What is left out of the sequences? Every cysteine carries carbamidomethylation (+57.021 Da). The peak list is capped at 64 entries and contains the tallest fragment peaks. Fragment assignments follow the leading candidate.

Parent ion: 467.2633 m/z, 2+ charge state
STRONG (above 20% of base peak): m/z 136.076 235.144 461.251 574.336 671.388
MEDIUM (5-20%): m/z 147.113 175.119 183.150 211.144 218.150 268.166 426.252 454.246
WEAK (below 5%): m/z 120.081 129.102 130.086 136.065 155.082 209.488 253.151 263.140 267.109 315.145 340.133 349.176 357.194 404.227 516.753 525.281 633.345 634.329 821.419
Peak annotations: y1-18 = 129.102 | y1-17 = 130.086 | imm. Y = 136.076 | y1 = 147.113 | internal PL-28 = 183.150 | internal PL = 211.144 | y2 = 218.150 | a2 = 235.144 | b2 = 263.140 | internal PLG = 268.166 | internal GWA = 315.145 | internal LGW = 357.194 | y3 = 404.227 | internal PLGW = 454.246 | y4 = 461.251 | internal PLGWA = 525.281 | y5 = 574.336 | y6 = 671.388
Possible peptides:
  YVPLGWAK (firm)
Calculated monoisotopic mass: 932.5120 Da
Error: +0.1 ppm
Bonds covered: 6 of 7
Observed mass: 932.512 Da
Order not fixed by the main ion series: Y1-V2

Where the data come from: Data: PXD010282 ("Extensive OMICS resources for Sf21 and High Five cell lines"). The study's record names Spodoptera frugiperda and Trichoplusia ni. Conditions of this sample: strain: High Five; material: cells; extract: tryptic peptides, high pH reversed-phase prefractionated; method: MaxQuant Andromeda peak list, HCD FTMS. The peptides result from digestion with trypsin. Fragment m/z values are singly charged equivalents where a charge could be assigned, and as recorded otherwise.